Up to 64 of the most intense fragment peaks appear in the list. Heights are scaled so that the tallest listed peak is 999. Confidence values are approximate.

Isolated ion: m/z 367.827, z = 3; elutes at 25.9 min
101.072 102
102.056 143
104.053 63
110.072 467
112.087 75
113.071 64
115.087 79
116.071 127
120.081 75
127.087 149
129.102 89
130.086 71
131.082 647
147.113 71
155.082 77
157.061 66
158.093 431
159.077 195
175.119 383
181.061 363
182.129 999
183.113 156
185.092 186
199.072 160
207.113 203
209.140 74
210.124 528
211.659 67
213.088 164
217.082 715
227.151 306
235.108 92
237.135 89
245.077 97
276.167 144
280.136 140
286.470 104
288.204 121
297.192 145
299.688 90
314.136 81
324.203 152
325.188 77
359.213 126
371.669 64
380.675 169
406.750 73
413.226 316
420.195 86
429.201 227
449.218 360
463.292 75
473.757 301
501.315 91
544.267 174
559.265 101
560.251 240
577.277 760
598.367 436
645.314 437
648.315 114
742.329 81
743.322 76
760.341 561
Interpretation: DEPDTMHTR
ID confidence: 0.99
Cleavages seen: 7 of 8
Assignments: {"imm(E)": 102.056, "imm(M)": 104.053, "imm(H)": 110.072, "imm(R-NH3)": 112.087, "y1-NH3": 158.093, "y1": 175.119, "a2": 217.082, "b2": 245.077, "y2": 276.167, "y7+++": 286.470, "a3": 314.136, "y6-H2O++": 371.669, "y6++": 380.675, "y3": 413.226, "y7-H2O++": 420.195, "y7++": 429.201, "y4": 544.267, "y5": 645.314, "y6-H2O": 742.329, "y6-NH3": 743.322, "y6": 760.341}

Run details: Taxonomy: Homo sapiens. Sample details: material: stimulated saliva; extract: LysC and trypsin digest; method: nano-LC C18 reversed phase, Q Exactive HF, top12 DDA HCD. Proteins were proteolysed with trypsin. The peptide ions were fragmented by HCD.